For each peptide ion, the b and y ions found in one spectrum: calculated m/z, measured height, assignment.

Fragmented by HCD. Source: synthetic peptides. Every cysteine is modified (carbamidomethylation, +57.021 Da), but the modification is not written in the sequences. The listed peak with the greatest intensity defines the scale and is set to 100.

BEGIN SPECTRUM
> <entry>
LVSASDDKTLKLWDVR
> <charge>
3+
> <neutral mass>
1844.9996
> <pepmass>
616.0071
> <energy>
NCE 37
MZ 175.119; rel_int 32; id y1+
MZ 213.160; rel_int 19; id b2+
MZ 274.187; rel_int 100; id y2+
MZ 389.214; rel_int 10; id y3+
MZ 515.806; rel_int 5; id y8++
MZ 575.294; rel_int 18; id y4+
MZ 579.853; rel_int 7; id y9++
MZ 637.367; rel_int 6; id y10++
MZ 688.378; rel_int 24; id y5+
MZ 694.880; rel_int 4; id y11++
MZ 738.396; rel_int 5; id y12++
MZ 816.473; rel_int 20; id y6+
MZ 817.431; rel_int 27; id y14++
MZ 929.557; rel_int 18; id y7+
MZ 1030.604; rel_int 28; id y8+
END SPECTRUM

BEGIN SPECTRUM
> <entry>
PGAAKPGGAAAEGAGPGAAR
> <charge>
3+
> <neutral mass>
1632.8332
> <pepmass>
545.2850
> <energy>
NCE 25
MZ 155.081; rel_int 10; id b2+
MZ 175.119; rel_int 2; id y1+
MZ 226.119; rel_int 8; id b3+
MZ 236.137; rel_int 24; id y5++
MZ 246.156; rel_int 7; id y2+
MZ 264.648; rel_int 20; id y6++
MZ 297.156; rel_int 11; id b4+
MZ 300.167; rel_int 5; id y7++
MZ 317.193; rel_int 3; id y3+
MZ 328.677; rel_int 9; id y8++
MZ 374.215; rel_int 5; id y4+
MZ 389.714; rel_int 33; id b10++
MZ 393.199; rel_int 10; id y9++
MZ 425.233; rel_int 68; id b11++
MZ 428.717; rel_int 8; id y10++
MZ 464.236; rel_int 3; id y11++
MZ 471.267; rel_int 54; id y5+
MZ 489.754; rel_int 97; id b12++
MZ 518.265; rel_int 60; id b13++
MZ 528.289; rel_int 100; id y6+
MZ 553.783; rel_int 40; id b14++
MZ 582.294; rel_int 25; id b15++
MZ 599.326; rel_int 29; id y7+
MZ 605.302; rel_int 12; id y15++
MZ 636.346; rel_int 1; id b8+
MZ 656.347; rel_int 94; id y8+
MZ 669.350; rel_int 3; id y16++
MZ 694.849; rel_int 2; id b18++
MZ 704.868; rel_int 7; id y17++
MZ 707.383; rel_int 8; id b9+
MZ 740.387; rel_int 18; id y18++
MZ 768.898; rel_int 47; id y19++
MZ 778.421; rel_int 16; id b10+
MZ 785.390; rel_int 36; id y9+
MZ 849.458; rel_int 18; id b11+
MZ 856.427; rel_int 13; id y10+
MZ 927.464; rel_int 3; id y11+
MZ 978.500; rel_int 9; id b12+
MZ 1035.522; rel_int 5; id b13+
MZ 1106.559; rel_int 3; id b14+
MZ 1163.580; rel_int 5; id b15+
MZ 1209.597; rel_int 2; id y15+
END SPECTRUM

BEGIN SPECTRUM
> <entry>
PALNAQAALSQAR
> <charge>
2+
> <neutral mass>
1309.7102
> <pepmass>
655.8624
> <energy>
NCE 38
MZ 169.097; rel_int 100; id b2+
MZ 175.119; rel_int 32; id y1+
MZ 282.181; rel_int 26; id b3+
MZ 374.215; rel_int 5; id y3+
MZ 396.224; rel_int 14; id b4+
MZ 461.247; rel_int 12; id y4+
MZ 574.331; rel_int 9; id y5+
MZ 645.368; rel_int 20; id y6+
MZ 716.405; rel_int 33; id y7+
MZ 844.464; rel_int 26; id y8+
MZ 915.501; rel_int 23; id y9+
MZ 1029.544; rel_int 25; id y10+
MZ 1142.628; rel_int 12; id y11+
MZ 1213.665; rel_int 9; id y12+
END SPECTRUM

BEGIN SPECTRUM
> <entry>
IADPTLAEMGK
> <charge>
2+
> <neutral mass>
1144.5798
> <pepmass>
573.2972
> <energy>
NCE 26
MZ 147.113; rel_int 2; id y1+
MZ 185.128; rel_int 53; id b2+
MZ 204.134; rel_int 4; id y2+
MZ 300.155; rel_int 54; id b3+
MZ 335.175; rel_int 5; id y3+
MZ 375.197; rel_int 2; id y7++
MZ 397.208; rel_int 1; id b4+
MZ 423.723; rel_int 52; id y8++
MZ 464.217; rel_int 6; id y4+
MZ 481.237; rel_int 37; id y9++
MZ 498.256; rel_int 3; id b5+
MZ 516.755; rel_int 1; id y10++
MZ 535.254; rel_int 15; id y5+
MZ 611.340; rel_int 3; id b6+
MZ 648.339; rel_int 9; id y6+
MZ 682.377; rel_int 1; id b7+
MZ 749.386; rel_int 11; id y7+
MZ 811.420; rel_int 1; id b8+
MZ 846.439; rel_int 100; id y8+
MZ 942.460; rel_int 1; id b9+
MZ 961.466; rel_int 90; id y9+
MZ 999.482; rel_int 1; id b10+
MZ 1032.503; rel_int 39; id y10+
END SPECTRUM

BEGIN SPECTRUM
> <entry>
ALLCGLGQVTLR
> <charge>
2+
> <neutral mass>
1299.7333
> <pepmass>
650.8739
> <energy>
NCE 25
MZ 175.119; rel_int 7; id y1+
MZ 185.128; rel_int 46; id b2+
MZ 288.203; rel_int 7; id y2+
MZ 298.213; rel_int 29; id b3+
MZ 389.251; rel_int 21; id y3+
MZ 458.243; rel_int 13; id b4+
MZ 488.319; rel_int 16; id y4+
MZ 502.271; rel_int 58; id y9++
MZ 515.265; rel_int 14; id b5+
MZ 558.813; rel_int 94; id y10++
MZ 615.355; rel_int 8; id y11++
MZ 616.378; rel_int 13; id y5+
MZ 628.349; rel_int 18; id b6+
MZ 673.399; rel_int 93; id y6+
MZ 685.370; rel_int 3; id b7+
MZ 786.483; rel_int 21; id y7+
MZ 813.429; rel_int 5; id b8+
MZ 843.505; rel_int 100; id y8+
MZ 912.497; rel_int 7; id b9+
MZ 1003.535; rel_int 92; id y9+
MZ 1013.545; rel_int 3; id b10+
MZ 1116.619; rel_int 31; id y10+
MZ 1126.629; rel_int 2; id b11+
END SPECTRUM

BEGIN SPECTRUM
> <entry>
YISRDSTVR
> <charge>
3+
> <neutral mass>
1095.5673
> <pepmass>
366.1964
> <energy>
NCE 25
MZ 137.597; rel_int 1; id y2++
MZ 175.119; rel_int 3; id y1+
MZ 188.121; rel_int 1; id y3++
MZ 260.648; rel_int 1; id b4++
MZ 274.187; rel_int 1; id y2+
MZ 277.155; rel_int 1; id b2+
MZ 367.201; rel_int 1; id y6++
MZ 375.235; rel_int 1; id y3+
MZ 410.717; rel_int 100; id y7++
MZ 462.267; rel_int 2; id y4+
MZ 467.259; rel_int 59; id y8++
MZ 577.294; rel_int 2; id y5+
MZ 635.315; rel_int 1; id b5+
END SPECTRUM